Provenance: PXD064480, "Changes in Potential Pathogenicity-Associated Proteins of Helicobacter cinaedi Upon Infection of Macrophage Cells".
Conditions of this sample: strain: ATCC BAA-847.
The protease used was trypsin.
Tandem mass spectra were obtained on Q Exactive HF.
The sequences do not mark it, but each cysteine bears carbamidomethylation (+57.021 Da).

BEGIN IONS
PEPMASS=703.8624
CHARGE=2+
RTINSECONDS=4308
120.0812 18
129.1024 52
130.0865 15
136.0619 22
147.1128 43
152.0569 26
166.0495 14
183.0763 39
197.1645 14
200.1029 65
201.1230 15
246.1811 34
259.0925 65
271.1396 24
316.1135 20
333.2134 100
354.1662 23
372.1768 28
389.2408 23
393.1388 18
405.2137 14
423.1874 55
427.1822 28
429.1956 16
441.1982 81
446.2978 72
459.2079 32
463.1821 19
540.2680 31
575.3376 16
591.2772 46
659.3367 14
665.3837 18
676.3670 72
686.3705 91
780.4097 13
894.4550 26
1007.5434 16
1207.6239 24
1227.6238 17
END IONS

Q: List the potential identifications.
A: AQAEINDYIIEK
Reliability: 99%

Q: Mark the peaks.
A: {"129.10": "y1-H2O", "130.09": "y1-NH3", "147.11": "y1", "183.08": "b2-NH3", "200.10": "b2", "271.14": "b3", "389.24": "y3", "393.14": "internal NDY", "659.34": "y11-H2O(2+)", "665.38": "y5", "780.41": "y6", "894.46": "y7", "1007.54": "y8", "1207.62": "y10"}